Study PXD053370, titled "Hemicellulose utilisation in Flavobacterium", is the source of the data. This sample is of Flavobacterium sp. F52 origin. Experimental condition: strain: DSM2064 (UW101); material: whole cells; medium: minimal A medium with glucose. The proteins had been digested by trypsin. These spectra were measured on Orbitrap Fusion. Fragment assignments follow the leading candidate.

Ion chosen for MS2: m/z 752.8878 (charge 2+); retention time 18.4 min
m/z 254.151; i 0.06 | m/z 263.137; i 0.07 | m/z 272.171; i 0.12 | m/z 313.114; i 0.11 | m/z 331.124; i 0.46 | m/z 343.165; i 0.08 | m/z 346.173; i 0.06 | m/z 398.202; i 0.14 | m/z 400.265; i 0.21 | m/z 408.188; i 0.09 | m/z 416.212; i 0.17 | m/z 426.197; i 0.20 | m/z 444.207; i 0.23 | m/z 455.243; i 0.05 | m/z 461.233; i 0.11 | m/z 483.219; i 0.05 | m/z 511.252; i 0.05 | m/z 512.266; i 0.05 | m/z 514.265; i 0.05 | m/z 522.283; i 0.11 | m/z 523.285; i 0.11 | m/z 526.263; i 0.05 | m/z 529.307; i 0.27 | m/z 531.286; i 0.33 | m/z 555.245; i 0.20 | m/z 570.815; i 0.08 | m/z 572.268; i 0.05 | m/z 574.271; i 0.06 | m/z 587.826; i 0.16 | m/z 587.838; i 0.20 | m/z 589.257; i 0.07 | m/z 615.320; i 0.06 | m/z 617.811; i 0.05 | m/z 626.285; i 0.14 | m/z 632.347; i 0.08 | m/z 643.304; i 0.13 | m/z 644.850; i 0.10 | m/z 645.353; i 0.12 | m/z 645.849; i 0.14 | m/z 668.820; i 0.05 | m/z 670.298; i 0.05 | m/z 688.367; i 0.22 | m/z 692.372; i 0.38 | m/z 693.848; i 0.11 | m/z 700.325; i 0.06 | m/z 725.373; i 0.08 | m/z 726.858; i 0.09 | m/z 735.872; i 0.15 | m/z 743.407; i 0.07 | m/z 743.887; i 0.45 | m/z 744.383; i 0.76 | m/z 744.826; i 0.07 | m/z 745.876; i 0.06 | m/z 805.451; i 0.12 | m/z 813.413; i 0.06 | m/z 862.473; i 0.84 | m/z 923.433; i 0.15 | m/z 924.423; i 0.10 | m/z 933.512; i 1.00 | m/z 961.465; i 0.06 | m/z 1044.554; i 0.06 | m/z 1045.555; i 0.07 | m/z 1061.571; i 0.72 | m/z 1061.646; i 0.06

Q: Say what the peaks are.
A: y2 +PR 272.171, y3 +K 400.265, y4 +E 529.307, y5 +Y 692.372, y6 +L 805.451, y7 +G 862.473, y8 +A 933.512, y9 +Q 1061.571, y9^2 531.286, y10^2 +I 587.838, y11^2 +N 644.850, y12^2 +S 688.367, b3 +ESN 331.124, b4 +I 444.207, b5 +Q 572.268, b6 +A 643.304, b7 +G 700.325, b8 +L 813.413, y9-NH3 1044.554, y9-H2O^2 522.283, b3-H2O 313.114, b4-H2O 426.197, b5-NH3 555.245, a4 416.212, parent-H2O^2 743.887, parent-NH3^2 744.383, y11^2 iso1 645.353, y11^2 iso2 645.849, y9-NH3 iso1 1045.555

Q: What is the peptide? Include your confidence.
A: {"ESNIQAGLYEKPR": "high"}

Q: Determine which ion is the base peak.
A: Peak at m/z 933.512, assigned y8: the last 8 residues (AGLYEKPR), charge 1+.

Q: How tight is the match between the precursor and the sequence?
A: The calculated value is m/z 752.8914, and the resulting error is -4.7 ppm.

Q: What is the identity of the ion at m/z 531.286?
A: m/z 531.286: y9^2, the last 9 residues (QAGLYEKPR), charge 2+.

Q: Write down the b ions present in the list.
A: b3, b4, b5, b6, b7 and b8.